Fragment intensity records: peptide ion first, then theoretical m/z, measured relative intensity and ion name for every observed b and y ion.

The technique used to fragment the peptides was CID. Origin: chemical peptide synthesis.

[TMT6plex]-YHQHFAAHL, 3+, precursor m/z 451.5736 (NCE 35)
265.650:2 b2^2
269.161:8 y2
279.655:1 y5^2
329.679:16 b3^2
340.198:2 y3
348.185:20 y6^2
393.234:15 b1
398.209:100 b4^2
411.235:8 y4
412.214:6 y7^2
471.743:7 b5^2
507.261:25 b6^2
530.292:33 b2
542.780:95 b7^2
558.303:25 y5
611.309:51 b8^2
658.351:18 b3
695.362:12 y6
1084.553:2 b7

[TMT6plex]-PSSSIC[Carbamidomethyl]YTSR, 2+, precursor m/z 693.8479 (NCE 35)
262.151:5 y2
327.223:1 b1
343.650:5 y5^2
363.199:8 y3
414.255:24 b2
487.224:5 y8^2
501.287:25 b3
526.262:23 y4
530.740:4 y9^2
588.319:54 b4
686.293:100 y5
701.403:45 b5
799.377:21 y6
861.434:81 b6
886.409:33 y7
973.441:38 y8
1024.497:51 b7
1060.473:34 y9
1125.545:41 b8
1212.577:38 b9

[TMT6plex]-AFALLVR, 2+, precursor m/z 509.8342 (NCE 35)
175.119:31 y1
274.187:4 y2
301.207:12 b1
387.271:3 y3
448.276:11 b2
500.355:14 y4
519.313:21 b3
571.393:11 y5
632.397:74 b4
718.461:30 y6
745.481:100 b5
844.549:37 b6

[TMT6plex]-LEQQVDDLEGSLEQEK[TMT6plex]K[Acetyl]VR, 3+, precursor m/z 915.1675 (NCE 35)
274.187:1 y2
343.254:9 b1
401.279:19 y4^2
444.293:8 y3
465.800:2 y5^2
472.297:21 b2
529.830:15 y6^2
594.351:6 y7^2
600.355:11 b3
650.893:5 y8^2
694.409:7 y9^2
722.920:59 y10^2
728.414:24 b4
787.441:8 y11^2
801.551:12 y4
827.482:13 b5
843.983:100 y12^2
901.497:48 y13^2
930.593:4 y5
942.509:38 b6
959.010:8 y14^2
1008.544:9 y15^2
1057.536:60 b7
1058.652:35 y6
1072.573:4 y16^2
1136.603:12 y17^2
1150.605:11 b16^2
1170.620:12 b8
1187.695:9 y7
1201.124:20 y18^2
1235.657:12 b17^2
1285.192:23 b18^2
1299.663:20 b9
1300.779:15 y8
1356.684:3 b10
1387.811:3 y9
1443.716:4 b11
1444.832:11 y10
1556.801:3 b12
1573.875:4 y11
1685.843:4 b13
1686.959:6 y12
1801.986:1 y13
1942.944:3 b15

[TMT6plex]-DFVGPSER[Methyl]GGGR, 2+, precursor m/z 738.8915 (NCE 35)
345.197:14 b1
346.183:4 y4
415.217:2 y8^2
443.728:3 y9^2
492.266:5 b2
493.262:3 y10^2
516.300:5 y5
566.303:3 b8^2
566.797:100 y11^2
591.334:8 b3
594.814:1 b9^2
623.325:3 b10^2
645.343:4 y6
648.355:6 b4
651.836:4 b11^2
732.375:1 y7
829.427:2 y8
832.440:1 b6
886.449:4 y9
961.483:8 b7
985.517:3 y10
1131.600:2 b8
1132.586:8 y11
1188.621:1 b9
1302.664:4 b11